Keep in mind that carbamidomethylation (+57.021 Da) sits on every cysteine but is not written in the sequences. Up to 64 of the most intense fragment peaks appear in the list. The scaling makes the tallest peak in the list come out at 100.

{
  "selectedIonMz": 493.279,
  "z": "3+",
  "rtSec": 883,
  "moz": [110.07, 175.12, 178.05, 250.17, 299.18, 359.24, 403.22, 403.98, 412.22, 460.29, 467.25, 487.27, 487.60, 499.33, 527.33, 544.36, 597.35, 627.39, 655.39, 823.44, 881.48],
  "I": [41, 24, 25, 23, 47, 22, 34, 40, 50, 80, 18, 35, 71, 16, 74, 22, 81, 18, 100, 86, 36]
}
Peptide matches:
1) LRGSIQPEHTLAR [50%]
2) LRGSLQPEHTLAR [50%]
Measured neutral mass: 1476.815 Da
Matched peaks (top candidate):
  110.07 imm(H)
  175.12 y1
  299.18 y5²⁺
  359.24 y3
  403.22 y7-H2O²⁺
  412.22 y7²⁺
  460.29 y4
  467.25 y8-H2O²⁺
  487.27 precursor-H2O³⁺
  487.60 precursor-NH3³⁺
  499.33 a5
  527.33 b5
  597.35 y5
  627.39 a6
  655.39 b6
  823.44 y7
  881.48 b8

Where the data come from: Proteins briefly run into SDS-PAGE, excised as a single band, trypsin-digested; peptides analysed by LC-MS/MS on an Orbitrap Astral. Experimental condition: material: biological traces on historical clothing; extract: SDS-PAGE single band, trypsin digest. Enzyme used for proteolysis: trypsin. Data were collected on Orbitrap Astral.